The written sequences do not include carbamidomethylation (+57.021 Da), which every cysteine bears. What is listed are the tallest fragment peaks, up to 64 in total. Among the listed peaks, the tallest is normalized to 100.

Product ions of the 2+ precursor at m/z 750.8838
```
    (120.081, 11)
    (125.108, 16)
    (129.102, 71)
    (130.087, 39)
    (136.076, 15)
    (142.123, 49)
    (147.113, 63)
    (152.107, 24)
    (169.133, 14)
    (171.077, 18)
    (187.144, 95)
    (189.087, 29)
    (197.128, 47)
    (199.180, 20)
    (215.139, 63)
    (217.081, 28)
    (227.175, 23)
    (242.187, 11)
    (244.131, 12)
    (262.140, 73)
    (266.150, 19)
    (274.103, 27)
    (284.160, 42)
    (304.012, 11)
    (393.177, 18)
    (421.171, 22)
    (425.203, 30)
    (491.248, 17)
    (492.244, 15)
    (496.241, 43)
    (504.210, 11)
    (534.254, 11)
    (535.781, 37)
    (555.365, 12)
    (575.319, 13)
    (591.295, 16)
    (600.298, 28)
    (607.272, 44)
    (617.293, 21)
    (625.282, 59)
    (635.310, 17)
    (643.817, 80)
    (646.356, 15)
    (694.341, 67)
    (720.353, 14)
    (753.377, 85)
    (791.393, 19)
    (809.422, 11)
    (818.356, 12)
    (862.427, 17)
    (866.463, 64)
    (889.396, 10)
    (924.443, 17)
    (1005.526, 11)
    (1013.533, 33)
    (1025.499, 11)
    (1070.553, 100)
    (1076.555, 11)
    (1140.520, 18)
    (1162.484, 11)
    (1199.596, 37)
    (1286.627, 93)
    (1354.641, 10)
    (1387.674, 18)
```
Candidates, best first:
1. LTSEGFIKEAYDK, confident, 99%
Modified residues: none | Monoisotopic mass: 1499.7508 Da | Precursor error: +1.5 ppm | Backbone bonds with an ion: 12 of 12 | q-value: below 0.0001 | Residues whose order the peaks leave open: none
Annotated peaks: 120.081 (Imm-F), 129.102 (y1-18), 130.087 (y1-17), 136.076 (Imm-Y), 147.113 (y1), 171.077 (int. TS-18), 187.144 (a2), 189.087 (int. TS), 197.128 (b2-18), 215.139 (b2), 217.081 (int. SE), 242.187 (int. IK), 244.131 (y2-18), 262.140 (y2), 274.103 (int. SEG), 284.160 (b3-18), 421.171 (int. SEGF), 425.203 (y3), 492.244 (int. KEAY), 496.241 (y4), 535.781 (y9^2), 591.295 (y10-18^2), 600.298 (y10^2), 607.272 (y5-18), 617.293 (b6-18), 625.282 (y5), 635.310 (b6), 643.817 (y11^2), 694.341 (y12^2), 753.377 (y6), 866.463 (y7), 1005.526 (b9), 1013.533 (y8), 1070.553 (y9), 1076.555 (b10), 1199.596 (y10), 1286.627 (y11), 1354.641 (b12), 1387.674 (y12)

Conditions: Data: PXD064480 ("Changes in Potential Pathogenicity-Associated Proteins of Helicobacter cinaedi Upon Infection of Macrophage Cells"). Sample: Helicobacter cinaedi CCUG 18818 = ATCC BAA-847. Recorded for this sample: strain: ATCC BAA-847. The protease here was trypsin. Instrument for these spectra: Q Exactive HF.